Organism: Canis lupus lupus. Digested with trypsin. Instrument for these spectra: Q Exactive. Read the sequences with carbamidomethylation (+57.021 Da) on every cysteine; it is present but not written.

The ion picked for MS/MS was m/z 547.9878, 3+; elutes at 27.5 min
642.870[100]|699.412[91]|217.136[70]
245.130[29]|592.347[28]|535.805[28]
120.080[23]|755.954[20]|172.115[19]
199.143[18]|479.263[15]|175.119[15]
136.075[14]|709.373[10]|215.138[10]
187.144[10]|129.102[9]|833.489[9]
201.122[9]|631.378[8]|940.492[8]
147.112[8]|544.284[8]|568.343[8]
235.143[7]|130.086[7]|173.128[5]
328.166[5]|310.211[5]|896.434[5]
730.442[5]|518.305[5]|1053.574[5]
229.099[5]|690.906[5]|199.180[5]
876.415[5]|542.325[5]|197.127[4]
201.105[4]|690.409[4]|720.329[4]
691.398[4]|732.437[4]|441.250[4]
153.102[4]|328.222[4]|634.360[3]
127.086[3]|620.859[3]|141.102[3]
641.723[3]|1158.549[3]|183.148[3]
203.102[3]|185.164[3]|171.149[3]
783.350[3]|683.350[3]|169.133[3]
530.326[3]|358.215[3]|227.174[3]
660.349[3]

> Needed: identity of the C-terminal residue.
The residue is arginine (R).

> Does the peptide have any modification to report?
None.

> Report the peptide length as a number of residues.
Number of residues: 15.

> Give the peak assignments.
175.119 → y1
544.284 → y5
479.263 → y9(2+)
535.805 → y10(2+)
592.347 → y11(2+)
642.870 → y12(2+)
699.412 → y13(2+)
755.954 → y14(2+)
245.130 → b2
358.215 → b3
683.350 → y6-17
940.492 → y9-17
1053.574 → y10-17
634.360 → y12-17(2+)
690.409 → y13-18(2+)
441.250 → b4-18
217.136 → a2
173.128 → int. TV-28
187.144 → int. IT-28
197.127 → int. IT-18
199.180 → int. LI-28
201.122 → int. TV
215.138 → int. IT
227.174 → int. LI
310.211 → int. LIT-18
328.222 → int. LIT
690.906 → y13-18(2+) M+1

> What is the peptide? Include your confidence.
MLITILGTVRPSANR [very strong]

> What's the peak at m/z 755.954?
You are looking at y14(2+) at m/z 755.954, which corresponds to the last 14 residues (LITILGTVRPSANR), charge 2+.

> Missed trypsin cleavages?
No site was missed.

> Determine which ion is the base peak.
The identity of the m/z 642.870 peak is y12(2+): the last 12 residues (TILGTVRPSANR), charge 2+.

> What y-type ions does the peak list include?
y1, y5, y9, y10, y11, y12, y13 and y14.